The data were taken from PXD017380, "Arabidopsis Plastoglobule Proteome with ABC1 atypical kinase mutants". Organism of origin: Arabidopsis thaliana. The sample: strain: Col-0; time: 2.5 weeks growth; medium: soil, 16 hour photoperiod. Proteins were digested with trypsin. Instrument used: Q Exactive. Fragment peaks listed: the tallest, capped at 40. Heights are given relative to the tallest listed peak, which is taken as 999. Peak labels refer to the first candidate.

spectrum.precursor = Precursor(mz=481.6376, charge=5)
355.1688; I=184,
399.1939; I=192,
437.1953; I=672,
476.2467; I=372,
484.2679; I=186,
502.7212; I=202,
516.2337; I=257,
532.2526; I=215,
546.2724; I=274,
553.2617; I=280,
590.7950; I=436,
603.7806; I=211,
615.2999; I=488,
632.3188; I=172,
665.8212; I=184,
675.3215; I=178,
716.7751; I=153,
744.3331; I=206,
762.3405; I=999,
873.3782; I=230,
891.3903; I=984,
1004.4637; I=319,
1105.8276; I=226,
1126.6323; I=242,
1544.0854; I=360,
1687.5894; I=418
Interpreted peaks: 399.1939 = y3+ +DHK, 546.2724 = y4+ +F, 675.3215 = y5+ +E, 762.3405 = y6+ +S, 891.3903 = y7+ +E, 1004.4637 = y8+ +L, 553.2617 = y9++ +T, 603.7806 = y10++ +T, 516.2337 = b4+, 615.2999 = b5+ +V, 744.3331 = y6-H2O+, 873.3782 = y7-H2O+, 437.1953 = y7-H2O++, 476.2467 = b8-NH3++, 590.7950 = b10-H2O++
Best candidate: KEEEVKPQETTTLESEFDHK
Probability correct: 99%
PTMs: none
Formula: C103H162N26O40
Monoisotopic mass: 2403.1442 Da
Precursor error: +3.1 ppm
Matched intensity: 71%
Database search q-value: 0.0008
Measured neutral mass: 2403.152 Da
Order taken from the database: K1-E4, K6-T10, D18-K20